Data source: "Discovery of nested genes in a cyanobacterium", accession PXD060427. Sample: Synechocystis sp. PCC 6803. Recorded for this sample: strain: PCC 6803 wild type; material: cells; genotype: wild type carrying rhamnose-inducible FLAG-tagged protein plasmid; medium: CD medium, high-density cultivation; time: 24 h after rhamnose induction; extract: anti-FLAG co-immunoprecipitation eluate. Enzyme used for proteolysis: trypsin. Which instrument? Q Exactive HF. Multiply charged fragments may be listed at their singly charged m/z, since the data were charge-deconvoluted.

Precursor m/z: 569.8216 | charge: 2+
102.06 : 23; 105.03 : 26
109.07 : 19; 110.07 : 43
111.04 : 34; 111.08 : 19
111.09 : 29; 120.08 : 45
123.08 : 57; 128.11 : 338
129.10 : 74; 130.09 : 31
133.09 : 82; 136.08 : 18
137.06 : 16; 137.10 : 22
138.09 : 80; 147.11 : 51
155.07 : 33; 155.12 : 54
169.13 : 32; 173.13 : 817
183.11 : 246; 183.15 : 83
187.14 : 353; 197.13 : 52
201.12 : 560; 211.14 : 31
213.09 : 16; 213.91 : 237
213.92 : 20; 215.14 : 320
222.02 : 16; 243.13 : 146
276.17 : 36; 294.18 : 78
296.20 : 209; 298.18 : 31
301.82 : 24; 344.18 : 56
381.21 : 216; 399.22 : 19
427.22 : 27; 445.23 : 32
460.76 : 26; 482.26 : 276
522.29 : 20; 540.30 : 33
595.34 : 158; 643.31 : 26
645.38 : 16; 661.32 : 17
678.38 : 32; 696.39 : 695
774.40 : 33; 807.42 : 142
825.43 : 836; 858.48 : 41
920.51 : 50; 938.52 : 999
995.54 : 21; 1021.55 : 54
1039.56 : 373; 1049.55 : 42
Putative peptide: VTLETLTSFK (prob. 0.99)
Chemical formula: C52H87N11O17
Monoisotopic mass: 1137.6281 Da
Intensity explained: 81%
Backbone bonds with an ion: 9 of 9
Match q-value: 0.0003
Taxon: Synechocystis sp.
Residues whose order the peaks leave open: none
What each peak is: 102.06 = imm E, 120.08 = imm F, 129.10 = y1-H2O, 130.09 = y1-NH3, 147.11 = y1, 173.13 = a2, 183.11 = b2-H2O, 187.14 = internal TL-CO, 197.13 = internal TL-H2O, 201.12 = b2, 215.14 = internal TL, 243.13 = internal LE, 276.17 = y2-H2O, 294.18 = y2, 296.20 = b3-H2O, 298.18 = y5++, 344.18 = internal TLE, 381.21 = y3, 445.23 = internal TLET, 460.76 = y8-H2O++, 482.26 = y4, 595.34 = y5, 678.38 = y6-H2O, 696.39 = y6, 807.42 = y7-H2O, 825.43 = y7, 920.51 = y8-H2O, 938.52 = y8, 1021.55 = y9-H2O, 1039.56 = y9